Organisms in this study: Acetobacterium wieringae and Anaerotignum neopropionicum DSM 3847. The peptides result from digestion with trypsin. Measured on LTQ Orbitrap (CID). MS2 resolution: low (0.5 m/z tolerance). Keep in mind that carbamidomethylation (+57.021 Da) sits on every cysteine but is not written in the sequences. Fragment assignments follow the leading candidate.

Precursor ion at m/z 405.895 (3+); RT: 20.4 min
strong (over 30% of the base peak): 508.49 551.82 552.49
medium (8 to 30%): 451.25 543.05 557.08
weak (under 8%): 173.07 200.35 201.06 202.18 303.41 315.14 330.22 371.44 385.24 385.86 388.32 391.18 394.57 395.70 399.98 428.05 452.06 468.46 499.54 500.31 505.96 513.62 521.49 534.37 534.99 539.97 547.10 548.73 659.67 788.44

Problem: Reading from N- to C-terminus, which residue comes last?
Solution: That is arginine (R).

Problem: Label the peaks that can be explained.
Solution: y2 +KR = 303.41, y5++ +NLE = 330.22, y6 +E = 788.44, y6++ = 394.57, y7++ +L = 451.25, y8++ +N = 508.49, y9++ +S = 551.82, b2 +IS = 201.06, b5 +NLE = 557.08, a2 = 173.07, y9-H2O++ or y9-NH3++ = 543.05, prec-H2O+++ = 399.98

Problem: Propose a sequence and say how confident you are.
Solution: ISNLENLEKR
Est. probability: 99%